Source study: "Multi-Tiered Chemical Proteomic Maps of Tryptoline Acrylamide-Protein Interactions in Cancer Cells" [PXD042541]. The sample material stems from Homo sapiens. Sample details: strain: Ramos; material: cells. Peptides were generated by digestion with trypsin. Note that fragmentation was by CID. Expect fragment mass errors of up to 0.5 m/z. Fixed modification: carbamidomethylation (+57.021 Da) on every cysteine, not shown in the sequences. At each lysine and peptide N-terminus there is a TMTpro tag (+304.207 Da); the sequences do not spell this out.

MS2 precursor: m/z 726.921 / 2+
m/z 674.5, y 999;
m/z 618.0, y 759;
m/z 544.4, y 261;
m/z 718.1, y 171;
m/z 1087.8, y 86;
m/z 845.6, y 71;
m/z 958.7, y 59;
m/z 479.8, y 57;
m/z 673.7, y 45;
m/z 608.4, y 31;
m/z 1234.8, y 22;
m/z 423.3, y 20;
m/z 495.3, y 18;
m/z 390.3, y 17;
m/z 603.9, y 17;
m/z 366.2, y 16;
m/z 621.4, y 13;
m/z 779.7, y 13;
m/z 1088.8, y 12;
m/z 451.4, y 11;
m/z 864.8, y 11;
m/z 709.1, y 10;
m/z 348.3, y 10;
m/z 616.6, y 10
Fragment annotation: 495.3: y4+, 608.4: y5+ +L, 845.6: b5+, 958.7: b6+ +L, 1087.8: b7+ +E, 1234.8: b8+ +F, 718.1: precursor-H2O++, 1088.8: b7+ M+1
Proposed peptides: {"ELQGLLEFLS": "90%"}
Modified residues: only the fixed ones | Monoisotopic mass: 1451.8196 Da | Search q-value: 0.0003 | Source protein: Sperm-associated antigen 5 (SPAG5, Q96R06) | Protein's organism: Homo sapiens | Observed mass: 1451.827 Da | Order not shown by the fragments: E1-L5, L9-S10